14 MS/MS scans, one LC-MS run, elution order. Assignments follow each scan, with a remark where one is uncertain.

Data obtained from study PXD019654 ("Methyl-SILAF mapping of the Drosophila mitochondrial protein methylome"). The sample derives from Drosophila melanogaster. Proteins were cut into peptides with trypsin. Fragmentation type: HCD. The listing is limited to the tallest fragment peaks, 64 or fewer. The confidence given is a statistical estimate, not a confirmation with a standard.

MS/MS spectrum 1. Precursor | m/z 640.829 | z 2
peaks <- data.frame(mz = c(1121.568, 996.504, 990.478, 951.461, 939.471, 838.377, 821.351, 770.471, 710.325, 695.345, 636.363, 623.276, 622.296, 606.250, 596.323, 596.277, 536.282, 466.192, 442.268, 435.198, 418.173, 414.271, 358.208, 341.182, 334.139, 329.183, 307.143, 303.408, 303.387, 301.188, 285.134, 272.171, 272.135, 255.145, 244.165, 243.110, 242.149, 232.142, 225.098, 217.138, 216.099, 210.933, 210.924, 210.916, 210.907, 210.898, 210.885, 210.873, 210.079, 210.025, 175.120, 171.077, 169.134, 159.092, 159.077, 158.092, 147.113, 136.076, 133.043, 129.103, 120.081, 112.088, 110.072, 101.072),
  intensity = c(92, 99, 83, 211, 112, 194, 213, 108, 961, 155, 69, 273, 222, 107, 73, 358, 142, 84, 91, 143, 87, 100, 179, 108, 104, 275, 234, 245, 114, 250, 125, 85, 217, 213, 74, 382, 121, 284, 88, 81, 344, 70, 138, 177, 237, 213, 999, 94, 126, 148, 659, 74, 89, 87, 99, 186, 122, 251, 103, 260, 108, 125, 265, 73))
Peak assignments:
immonium Q: 101.072
immonium H: 110.072
immonium R-NH3: 112.088
y(1)-NH3: 158.092
b(2): 159.077
y(1): 175.120
b(3): 216.099
y(2): 232.142
int AGL: 242.149
a(4): 301.188
b(4): 329.183
a(5): 414.271
b(5): 442.268
y(6): 710.325
y(7)-NH3: 821.351
y(7): 838.377
y(8): 951.461
y(10): 1121.568
First choice: SAGLLQPEHDGR isolated at M+1 [99%]

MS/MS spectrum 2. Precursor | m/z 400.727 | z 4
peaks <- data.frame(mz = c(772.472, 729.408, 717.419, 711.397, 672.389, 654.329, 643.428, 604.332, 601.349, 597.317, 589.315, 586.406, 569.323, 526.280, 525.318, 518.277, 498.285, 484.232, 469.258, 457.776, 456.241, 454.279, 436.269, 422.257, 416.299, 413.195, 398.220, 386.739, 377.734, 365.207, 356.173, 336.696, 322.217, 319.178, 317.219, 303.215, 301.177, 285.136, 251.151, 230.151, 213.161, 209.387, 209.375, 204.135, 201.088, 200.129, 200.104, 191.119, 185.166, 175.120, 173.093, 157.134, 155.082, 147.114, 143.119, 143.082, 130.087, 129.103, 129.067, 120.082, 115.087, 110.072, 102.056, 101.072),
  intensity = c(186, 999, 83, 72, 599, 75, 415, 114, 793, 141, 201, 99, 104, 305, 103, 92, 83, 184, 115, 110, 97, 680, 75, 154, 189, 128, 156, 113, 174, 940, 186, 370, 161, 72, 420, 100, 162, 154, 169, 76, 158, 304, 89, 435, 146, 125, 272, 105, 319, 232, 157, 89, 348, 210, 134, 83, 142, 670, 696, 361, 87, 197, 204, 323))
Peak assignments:
immonium E: 102.056
y(1): 175.120
b(2): 230.151
y(2): 303.215
y(6)++: 322.217
y(7)-H2O++: 377.734
y(7)++: 386.739
y(3): 416.299
y(8)++: 422.257
y(9)++: 457.776
y(5): 586.406
y(6): 643.428
y(7): 772.472
First choice: TKPGTAEAAEGGILKR isolated at M+1 [90%]

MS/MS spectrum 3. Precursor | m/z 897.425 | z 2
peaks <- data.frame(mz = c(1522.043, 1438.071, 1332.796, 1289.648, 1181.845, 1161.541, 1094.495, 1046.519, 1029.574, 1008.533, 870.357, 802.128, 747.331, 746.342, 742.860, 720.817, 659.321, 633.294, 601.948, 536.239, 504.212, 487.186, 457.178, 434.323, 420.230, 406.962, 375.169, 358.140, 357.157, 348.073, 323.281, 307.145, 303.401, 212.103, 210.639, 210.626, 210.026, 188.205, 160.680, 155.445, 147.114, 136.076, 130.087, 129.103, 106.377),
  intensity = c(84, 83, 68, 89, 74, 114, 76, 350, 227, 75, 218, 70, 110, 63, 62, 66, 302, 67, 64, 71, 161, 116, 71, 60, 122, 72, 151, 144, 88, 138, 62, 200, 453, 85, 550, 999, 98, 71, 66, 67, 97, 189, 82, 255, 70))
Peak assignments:
y(1)-H2O: 129.103
y(1)-NH3: 130.087
immonium Y: 136.076
y(1): 147.114
b(2): 212.103
y(2): 307.145
b(3)-H2O: 357.157
b(3)-NH3: 358.140
b(3): 375.169
y(3): 420.230
b(4)-NH3: 487.186
b(4): 504.212
int YEKD: 536.239
int PYEKD: 633.294
b(6): 747.331
y(8): 1046.519
y(9): 1161.541
y(10): 1289.648
First choice: NPYEKDPQQC[Carbamidomethyl]ILC[Carbamidomethyl]K isolated at M+1 [99%]

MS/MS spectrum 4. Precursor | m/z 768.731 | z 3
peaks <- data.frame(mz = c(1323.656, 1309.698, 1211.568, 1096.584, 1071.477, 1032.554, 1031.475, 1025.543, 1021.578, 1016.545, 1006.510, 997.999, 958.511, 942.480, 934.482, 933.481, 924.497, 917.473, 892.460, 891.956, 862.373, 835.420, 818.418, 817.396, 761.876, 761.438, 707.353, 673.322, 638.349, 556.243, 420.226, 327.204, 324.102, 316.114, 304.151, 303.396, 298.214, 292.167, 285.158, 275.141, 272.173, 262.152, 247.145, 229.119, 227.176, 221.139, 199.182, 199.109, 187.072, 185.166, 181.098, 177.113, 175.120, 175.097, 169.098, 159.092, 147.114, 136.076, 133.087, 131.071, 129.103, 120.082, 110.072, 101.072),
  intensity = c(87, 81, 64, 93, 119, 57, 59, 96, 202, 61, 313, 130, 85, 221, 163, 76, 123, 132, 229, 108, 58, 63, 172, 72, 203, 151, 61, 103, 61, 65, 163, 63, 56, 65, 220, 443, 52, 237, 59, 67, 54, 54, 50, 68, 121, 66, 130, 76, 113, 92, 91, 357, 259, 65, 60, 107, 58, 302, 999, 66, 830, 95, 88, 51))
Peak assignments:
immonium Q: 101.072
immonium F: 120.082
immonium Y: 136.076
y(1): 175.120
b(2)-NH3: 275.141
b(2): 292.167
b(3): 420.226
y(12)++: 638.349
y(14)++: 761.876
y(15)++: 818.418
y(16)++: 891.956
y(16)++ M+1: 892.460
y(17)-H2O++: 933.481
y(17)++: 942.480
y(8)-NH3: 958.511
y(18)-NH3++: 997.999
y(18)++: 1006.510
First choice: YKQTFLSC[Carbamidomethyl]GGSVPTAEVFRR isolated at M+1 [90%]

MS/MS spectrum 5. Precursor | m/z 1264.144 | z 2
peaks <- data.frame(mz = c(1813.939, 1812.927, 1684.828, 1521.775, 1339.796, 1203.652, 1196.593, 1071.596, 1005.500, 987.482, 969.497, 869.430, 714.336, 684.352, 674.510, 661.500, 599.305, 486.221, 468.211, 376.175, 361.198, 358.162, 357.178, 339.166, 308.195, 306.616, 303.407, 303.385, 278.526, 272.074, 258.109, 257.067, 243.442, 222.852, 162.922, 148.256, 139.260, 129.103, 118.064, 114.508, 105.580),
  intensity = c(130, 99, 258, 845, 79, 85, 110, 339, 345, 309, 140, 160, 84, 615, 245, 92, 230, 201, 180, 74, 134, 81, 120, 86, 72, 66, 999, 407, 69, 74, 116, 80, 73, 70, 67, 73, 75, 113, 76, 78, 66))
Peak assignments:
int QE: 258.109
b(3)-H2O: 339.166
b(3): 357.178
int ELD: 358.162
y(2): 361.198
b(4)-H2O: 468.211
b(4): 486.221
b(5): 599.305
y(5): 684.352
b(6): 714.336
y(7): 869.430
b(8)-H2O: 987.482
b(8): 1005.500
y(10): 1196.593
y(13): 1521.775
y(14): 1684.828
y(15): 1812.927
y(15) M+1: 1813.939
First choice: EVQELDKYPEVEVVANPPEWR isolated at M+1 [99%]

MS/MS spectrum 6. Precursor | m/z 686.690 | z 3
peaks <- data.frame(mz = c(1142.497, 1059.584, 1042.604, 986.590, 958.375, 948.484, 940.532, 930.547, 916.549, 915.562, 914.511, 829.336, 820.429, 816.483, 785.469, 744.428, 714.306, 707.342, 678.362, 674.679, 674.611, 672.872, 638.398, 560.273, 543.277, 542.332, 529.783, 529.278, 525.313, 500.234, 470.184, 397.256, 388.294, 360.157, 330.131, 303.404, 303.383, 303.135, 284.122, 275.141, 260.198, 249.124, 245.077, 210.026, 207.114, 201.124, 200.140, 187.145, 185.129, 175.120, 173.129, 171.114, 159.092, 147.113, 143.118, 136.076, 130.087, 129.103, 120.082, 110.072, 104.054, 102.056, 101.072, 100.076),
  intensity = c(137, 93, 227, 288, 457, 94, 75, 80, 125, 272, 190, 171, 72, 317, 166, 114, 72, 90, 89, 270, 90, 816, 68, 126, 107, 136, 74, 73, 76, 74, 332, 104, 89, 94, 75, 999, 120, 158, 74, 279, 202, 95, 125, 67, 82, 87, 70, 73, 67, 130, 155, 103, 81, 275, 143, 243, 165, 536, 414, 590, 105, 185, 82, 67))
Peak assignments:
immonium E: 102.056
immonium M: 104.054
immonium H: 110.072
immonium F: 120.082
y(1)-H2O: 129.103
y(1)-NH3: 130.087
y(1): 147.113
y(2): 260.198
b(5)++: 284.122
int EEA: 330.131
int PFD: 360.157
y(3): 388.294
b(4): 470.184
b(6): 714.306
y(7): 816.483
b(7): 829.336
y(8): 915.562
b(8): 958.375
y(9): 986.590
b(10): 1142.497
First choice: HSMNPFDEIAVEEAVKLK isolated at M+1 [99%]

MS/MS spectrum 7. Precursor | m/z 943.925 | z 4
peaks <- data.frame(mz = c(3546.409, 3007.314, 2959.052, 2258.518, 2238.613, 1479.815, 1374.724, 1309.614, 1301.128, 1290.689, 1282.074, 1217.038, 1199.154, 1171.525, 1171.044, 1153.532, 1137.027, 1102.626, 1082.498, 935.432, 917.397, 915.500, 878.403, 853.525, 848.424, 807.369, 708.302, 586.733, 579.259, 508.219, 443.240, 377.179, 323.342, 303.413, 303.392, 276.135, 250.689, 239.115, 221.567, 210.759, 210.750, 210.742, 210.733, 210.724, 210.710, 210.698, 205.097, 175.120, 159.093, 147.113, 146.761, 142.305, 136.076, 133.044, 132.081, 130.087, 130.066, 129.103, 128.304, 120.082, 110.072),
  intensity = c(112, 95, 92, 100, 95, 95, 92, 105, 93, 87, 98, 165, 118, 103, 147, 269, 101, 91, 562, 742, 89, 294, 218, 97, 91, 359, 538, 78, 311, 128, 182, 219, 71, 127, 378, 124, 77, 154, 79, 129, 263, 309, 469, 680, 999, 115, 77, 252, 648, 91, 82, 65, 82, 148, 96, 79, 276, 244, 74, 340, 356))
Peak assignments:
immonium F: 120.082
immonium C(cam): 133.044
immonium W: 159.093
y(1): 175.120
int AFG: 276.135
y(3): 377.179
b(3): 443.240
y(4): 508.219
y(5): 579.259
y(6): 708.302
y(7): 807.369
b(14)++: 848.424
y(8): 878.403
y(9): 935.432
y(10): 1082.498
y(11): 1153.532
First choice: KQWPNC[Carbamidomethyl]PTIGEIRDQGSC[Carbamidomethyl]GSC[Carbamidomethyl]WAFGAVEAMSDR isolated at M+2 [55%]; alternatively KQWPNC[Carbamidomethyl]PTIGEIRDQ[Deamidated]GSC[Carbamidomethyl]GSC[Carbamidomethyl]WAFGAVEAMSDR isolated at M+1 [20%]; alternatively KQWPN[Deamidated]C[Carbamidomethyl]PTIGEIRDQGSC[Carbamidomethyl]GSC[Carbamidomethyl]WAFGAVEAMSDR isolated at M+1 [15%]
A deamidated peptide is hard to tell from a heavier isotope of the unmodified one.

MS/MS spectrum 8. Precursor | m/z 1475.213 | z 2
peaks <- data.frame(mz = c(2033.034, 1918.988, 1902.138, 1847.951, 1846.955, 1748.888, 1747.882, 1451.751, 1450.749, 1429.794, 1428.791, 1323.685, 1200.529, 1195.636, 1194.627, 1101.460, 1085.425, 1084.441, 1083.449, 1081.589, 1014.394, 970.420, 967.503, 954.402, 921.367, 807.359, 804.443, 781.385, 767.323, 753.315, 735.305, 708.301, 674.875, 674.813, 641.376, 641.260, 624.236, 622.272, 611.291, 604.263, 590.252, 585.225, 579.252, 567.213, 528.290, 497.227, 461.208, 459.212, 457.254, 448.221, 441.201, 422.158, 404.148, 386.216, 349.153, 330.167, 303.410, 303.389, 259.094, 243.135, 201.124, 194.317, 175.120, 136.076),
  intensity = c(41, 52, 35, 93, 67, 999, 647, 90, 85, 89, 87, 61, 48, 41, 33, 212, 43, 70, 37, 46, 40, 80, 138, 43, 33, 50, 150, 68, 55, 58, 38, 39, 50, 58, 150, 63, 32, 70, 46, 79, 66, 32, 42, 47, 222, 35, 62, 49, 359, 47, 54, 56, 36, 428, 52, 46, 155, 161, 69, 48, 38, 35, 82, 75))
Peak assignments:
immonium Y: 136.076
y(1): 175.120
int SL: 201.124
int LE: 243.135
int EE: 259.094
int SLE: 330.167
int YNA: 349.153
y(3): 386.216
int EEY-H2O: 404.148
int EEY: 422.158
int YNAV: 448.221
y(4): 457.254
int SLEE: 459.212
b(4): 461.208
y(5): 528.290
int EEYY: 585.225
b(5): 590.252
y(6): 641.376
b(6)-H2O: 735.305
b(6): 753.315
y(7): 804.443
y(8): 967.503
b(9)-H2O: 1083.449
b(9)-NH3: 1084.441
b(9): 1101.460
y(10): 1194.627
y(10) M+1: 1195.636
b(10): 1200.529
y(12): 1450.749
y(12) M+1: 1451.751
y(15): 1747.882
y(15) M+1: 1748.888
y(16): 1846.955
y(16) M+1: 1847.951
First choice: MSLEEYYNAVPAEQQNIYYLAAPNR isolated at M+2 [90%]; alternatively MSLEEYYNAVPAEQQ[Deamidated]NIYYLAAPNR isolated at M+1 [5%]
A deamidated peptide is hard to tell from a heavier isotope of the unmodified one.

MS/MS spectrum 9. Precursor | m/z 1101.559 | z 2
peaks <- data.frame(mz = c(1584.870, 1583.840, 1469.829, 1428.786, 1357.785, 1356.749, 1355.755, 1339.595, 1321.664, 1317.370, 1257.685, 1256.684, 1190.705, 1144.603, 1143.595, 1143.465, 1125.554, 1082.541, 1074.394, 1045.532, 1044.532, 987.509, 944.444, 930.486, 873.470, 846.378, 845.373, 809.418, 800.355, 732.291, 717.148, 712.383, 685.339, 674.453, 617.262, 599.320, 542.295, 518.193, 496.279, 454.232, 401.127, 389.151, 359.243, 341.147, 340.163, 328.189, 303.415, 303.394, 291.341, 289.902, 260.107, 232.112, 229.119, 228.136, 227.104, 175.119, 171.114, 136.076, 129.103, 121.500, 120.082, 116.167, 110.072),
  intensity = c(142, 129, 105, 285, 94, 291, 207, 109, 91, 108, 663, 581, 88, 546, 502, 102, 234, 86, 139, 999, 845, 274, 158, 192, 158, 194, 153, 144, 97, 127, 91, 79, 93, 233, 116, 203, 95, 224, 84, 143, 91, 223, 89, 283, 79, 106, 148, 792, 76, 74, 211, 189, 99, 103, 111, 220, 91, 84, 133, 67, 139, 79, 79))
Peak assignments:
y(1): 175.119
a(2): 232.112
b(2): 260.107
int VDL: 328.189
y(3): 359.243
b(3): 389.151
b(4): 518.193
b(5): 617.262
b(6): 732.291
b(7): 845.373
b(7) M+1: 846.378
y(9): 873.470
y(10): 930.486
b(8): 944.444
y(11): 987.509
y(12): 1044.532
y(12) M+1: 1045.532
y(13): 1143.595
y(13) M+1: 1144.603
y(14): 1256.684
y(14) M+1: 1257.685
y(15): 1355.755
y(15) M+1: 1356.749
First choice: C[Carbamidomethyl]VEEVDLVIVGGGPAGMSAAIR isolated at M+2 [90%]

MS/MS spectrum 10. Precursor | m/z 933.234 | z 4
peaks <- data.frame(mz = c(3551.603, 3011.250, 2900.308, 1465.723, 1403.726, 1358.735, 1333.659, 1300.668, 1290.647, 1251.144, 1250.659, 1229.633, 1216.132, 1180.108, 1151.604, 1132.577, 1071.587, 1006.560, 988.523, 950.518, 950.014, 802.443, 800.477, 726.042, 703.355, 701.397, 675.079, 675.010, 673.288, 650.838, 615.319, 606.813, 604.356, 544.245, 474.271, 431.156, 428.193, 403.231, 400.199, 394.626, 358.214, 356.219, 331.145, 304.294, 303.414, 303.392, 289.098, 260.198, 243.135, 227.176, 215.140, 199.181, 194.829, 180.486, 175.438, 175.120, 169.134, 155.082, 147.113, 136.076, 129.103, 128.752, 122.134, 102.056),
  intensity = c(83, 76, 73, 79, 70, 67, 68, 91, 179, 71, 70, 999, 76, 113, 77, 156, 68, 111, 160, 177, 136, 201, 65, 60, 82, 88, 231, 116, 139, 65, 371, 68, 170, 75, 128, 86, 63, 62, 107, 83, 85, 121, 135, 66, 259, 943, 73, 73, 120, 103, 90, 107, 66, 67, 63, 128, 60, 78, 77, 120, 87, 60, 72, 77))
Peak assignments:
immonium E: 102.056
immonium Y: 136.076
int PG: 155.082
y(1): 175.120
a(2): 199.181
int LE-CO: 215.140
b(2): 227.176
int LE: 243.135
int C[Carbamidomethyl]GA: 289.098
b(3): 356.219
y(3): 403.231
int PGSW: 428.193
y(4): 474.271
y(11)++: 615.319
y(12)++: 650.838
y(6): 701.397
y(7): 802.443
b(17)++: 950.014
b(17)++ M+1: 950.518
y(8): 988.523
b(18)++: 1006.560
y(10): 1132.577
y(11): 1229.633
b(24)-NH3++: 1290.647
y(12): 1300.668
First choice: LLEIDDKYGILRPGDTVLEC[Carbamidomethyl]GAAPGSWTQVAVER isolated at M+1 [90%]

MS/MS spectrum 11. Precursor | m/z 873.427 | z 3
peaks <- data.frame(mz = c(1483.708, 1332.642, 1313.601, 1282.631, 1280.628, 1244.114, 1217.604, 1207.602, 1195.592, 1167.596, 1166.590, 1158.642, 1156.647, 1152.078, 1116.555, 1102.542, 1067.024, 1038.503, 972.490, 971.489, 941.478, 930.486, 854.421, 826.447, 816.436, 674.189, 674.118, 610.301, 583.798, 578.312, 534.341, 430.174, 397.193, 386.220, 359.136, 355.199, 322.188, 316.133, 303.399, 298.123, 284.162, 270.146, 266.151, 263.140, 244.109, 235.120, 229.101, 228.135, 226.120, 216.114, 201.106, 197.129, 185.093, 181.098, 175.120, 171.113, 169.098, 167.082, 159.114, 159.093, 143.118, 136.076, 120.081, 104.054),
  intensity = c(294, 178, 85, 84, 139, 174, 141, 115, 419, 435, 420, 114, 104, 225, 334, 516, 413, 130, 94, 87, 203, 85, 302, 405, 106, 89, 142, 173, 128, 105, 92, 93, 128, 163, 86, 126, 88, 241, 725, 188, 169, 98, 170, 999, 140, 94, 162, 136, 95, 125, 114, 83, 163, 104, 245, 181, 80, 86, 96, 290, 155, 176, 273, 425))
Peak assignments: none made
First choice: unidentified

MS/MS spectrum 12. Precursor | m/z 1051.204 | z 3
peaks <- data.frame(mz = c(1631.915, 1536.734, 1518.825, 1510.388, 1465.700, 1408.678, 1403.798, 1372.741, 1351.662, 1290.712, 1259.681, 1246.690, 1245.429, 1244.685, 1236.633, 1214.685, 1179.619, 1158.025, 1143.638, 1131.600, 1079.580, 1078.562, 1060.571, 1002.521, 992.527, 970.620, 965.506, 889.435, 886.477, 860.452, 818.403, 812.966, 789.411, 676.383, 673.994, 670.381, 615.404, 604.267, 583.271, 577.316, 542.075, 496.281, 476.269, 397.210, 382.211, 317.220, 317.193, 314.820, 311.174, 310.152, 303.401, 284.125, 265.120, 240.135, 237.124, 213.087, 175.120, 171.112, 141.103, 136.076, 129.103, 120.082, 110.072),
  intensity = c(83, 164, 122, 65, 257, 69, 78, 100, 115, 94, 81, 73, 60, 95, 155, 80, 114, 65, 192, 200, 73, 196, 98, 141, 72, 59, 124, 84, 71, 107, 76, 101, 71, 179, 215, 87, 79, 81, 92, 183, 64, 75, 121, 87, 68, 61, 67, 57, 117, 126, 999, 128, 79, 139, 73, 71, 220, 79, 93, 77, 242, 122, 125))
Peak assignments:
immonium Y: 136.076
y(1): 175.120
a(2): 237.124
b(2): 265.120
int PDA: 284.125
int LPDA: 397.210
y(4): 476.269
int PDAIV: 496.281
y(5): 577.316
b(5)-H2O: 604.267
y(6): 676.383
y(17)++: 818.403
y(8)-H2O: 886.477
b(8)-H2O: 889.435
b(9)-H2O: 1002.521
y(10): 1078.562
y(11): 1179.619
y(12): 1236.633
y(13): 1351.662
y(14): 1408.678
y(15): 1465.700
y(16): 1536.734
First choice: TYVEELATLPDAIVVAGGDGTSSEVVTGLMR isolated at M+1 [90%]

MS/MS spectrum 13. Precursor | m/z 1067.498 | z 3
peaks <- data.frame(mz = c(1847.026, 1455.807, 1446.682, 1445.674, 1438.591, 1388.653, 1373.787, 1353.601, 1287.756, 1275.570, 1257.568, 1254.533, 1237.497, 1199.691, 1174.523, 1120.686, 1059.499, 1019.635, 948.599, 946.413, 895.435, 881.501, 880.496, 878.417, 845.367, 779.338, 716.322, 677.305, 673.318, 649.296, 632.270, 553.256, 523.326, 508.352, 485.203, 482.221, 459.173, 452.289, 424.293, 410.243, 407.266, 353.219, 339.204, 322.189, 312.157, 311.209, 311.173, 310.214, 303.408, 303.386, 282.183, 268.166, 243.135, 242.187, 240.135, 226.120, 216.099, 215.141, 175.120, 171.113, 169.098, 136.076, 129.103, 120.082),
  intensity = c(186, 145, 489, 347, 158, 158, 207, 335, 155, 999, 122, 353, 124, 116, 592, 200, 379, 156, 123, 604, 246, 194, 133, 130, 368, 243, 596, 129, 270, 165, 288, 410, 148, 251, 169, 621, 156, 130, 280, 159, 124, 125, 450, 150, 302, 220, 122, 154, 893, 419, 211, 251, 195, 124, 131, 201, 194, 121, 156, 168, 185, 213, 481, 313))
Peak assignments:
immonium F: 120.082
immonium Y: 136.076
int GI: 171.113
y(1): 175.120
int IT: 215.141
b(2): 216.099
int LE: 243.135
y(2): 322.189
int VDDE: 459.173
y(3): 482.221
b(5)-NH3: 485.203
y(4): 553.256
b(6)-NH3: 632.270
b(6): 649.296
y(5): 716.322
b(7)-NH3: 779.338
y(6): 845.367
b(8)-NH3: 878.417
b(8): 895.435
y(7): 946.413
y(8): 1059.499
y(9): 1174.523
b(11)-NH3: 1237.497
b(11): 1254.533
y(10)-H2O: 1257.568
y(10): 1275.570
b(12): 1353.601
y(11): 1388.653
y(12): 1445.674
y(12) M+1: 1446.682
First choice: QSTGQFFVDDEVLESAGITDLTEYAC[Carbamidomethyl]FR isolated at M+2 [99%]

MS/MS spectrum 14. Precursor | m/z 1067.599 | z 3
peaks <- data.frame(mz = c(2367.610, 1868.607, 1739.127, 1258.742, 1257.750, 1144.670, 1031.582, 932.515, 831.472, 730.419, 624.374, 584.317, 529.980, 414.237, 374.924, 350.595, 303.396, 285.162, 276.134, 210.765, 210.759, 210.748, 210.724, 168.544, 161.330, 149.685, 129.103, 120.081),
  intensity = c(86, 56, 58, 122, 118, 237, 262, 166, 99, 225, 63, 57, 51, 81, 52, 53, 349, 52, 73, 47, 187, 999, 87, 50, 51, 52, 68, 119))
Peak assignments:
immonium F: 120.081
y(1)-H2O: 129.103
int GAF: 276.134
b(4): 414.237
int PMELL: 584.317
b(6): 624.374
y(6): 730.419
y(7): 831.472
y(8): 932.515
y(9): 1031.582
y(10): 1144.670
y(11): 1257.750
y(11) M+1: 1258.742
First choice: DGKLPLTSQMVAGGLAGAFQIIVTTPMELLK isolated at M+1 [90%]